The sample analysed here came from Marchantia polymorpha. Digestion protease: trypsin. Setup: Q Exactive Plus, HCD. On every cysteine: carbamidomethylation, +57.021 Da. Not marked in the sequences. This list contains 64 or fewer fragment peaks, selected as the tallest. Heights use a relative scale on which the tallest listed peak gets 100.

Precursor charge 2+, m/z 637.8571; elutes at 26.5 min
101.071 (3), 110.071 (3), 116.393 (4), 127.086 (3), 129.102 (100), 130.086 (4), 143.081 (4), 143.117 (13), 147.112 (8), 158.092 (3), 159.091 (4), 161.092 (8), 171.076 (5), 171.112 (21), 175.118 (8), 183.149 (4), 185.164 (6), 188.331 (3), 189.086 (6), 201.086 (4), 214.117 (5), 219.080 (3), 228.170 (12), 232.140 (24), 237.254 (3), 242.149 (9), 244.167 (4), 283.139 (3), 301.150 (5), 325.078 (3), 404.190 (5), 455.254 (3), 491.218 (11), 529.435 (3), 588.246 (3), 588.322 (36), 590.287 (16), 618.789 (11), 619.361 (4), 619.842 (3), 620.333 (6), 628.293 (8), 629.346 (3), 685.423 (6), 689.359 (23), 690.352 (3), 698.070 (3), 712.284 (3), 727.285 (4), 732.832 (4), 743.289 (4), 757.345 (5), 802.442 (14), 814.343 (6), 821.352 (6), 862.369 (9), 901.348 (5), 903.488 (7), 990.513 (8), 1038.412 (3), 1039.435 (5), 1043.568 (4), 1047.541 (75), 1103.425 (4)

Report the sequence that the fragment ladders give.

Precursor record: m/z 637.8571 | charge 2+ | neutral mass 1273.700 Da.

y series from the C-terminal end, starting value H2O + H+ (19.018):
y1 175.118: +156.100 = R
y2 232.140: +57.022 = G
y4 404.190: +172.050 = a gap (could be D + G, in either order)
y5 491.218: +87.028 = S
y6 590.287: +99.069 = V
y7 689.359: +99.072 = V
y8 802.442: +113.083 = L/I
y9 903.488: +101.046 = T
y10 990.513: +87.025 = S
y11 1047.541: +57.028 = G
From the last y ion to the intact peptide (MH+): 227.17 = a gap (could be K + V, in either order)

b ladder as read from the N-terminus, with a proton (1.007) as the base:
b2 228.170: +227.163 = a gap (could be K + V, in either order)
b? 685.423: +457.253 = a gap, left open
b? 1043.568: +358.145 = a gap, left open
From the end of the b ladder to the whole peptide (MH+, less water): 213.13 = a gap (could be G + R, or N + V, in either order)

The steps fix <gap 227.163>GSTLVVS<gap 172.050>GR, where a mass stands for residues that they leave open. L = Leu or Ile.

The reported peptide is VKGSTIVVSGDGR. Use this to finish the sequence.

- VK: calculated 227.163, observed 227.163
- GD: calculated 172.048, observed 172.050
The peptide's calculated mass is 1273.699 Da.

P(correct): 0.99
Peak identities:
158.092 → y1-NH3
161.092 → int. ST-CO
171.076 → int. ST-H2O
175.118 → y1
189.086 → int. ST
228.170 → b2
232.140 → y2
404.190 → y4
455.254 → b5-H2O
491.218 → y5
588.322 → y12^2+
590.287 → y6
629.346 → prec-NH3^2+
685.423 → b7
689.359 → y7
802.442 → y8
903.488 → y9
990.513 → y10
1043.568 → b11
1047.541 → y11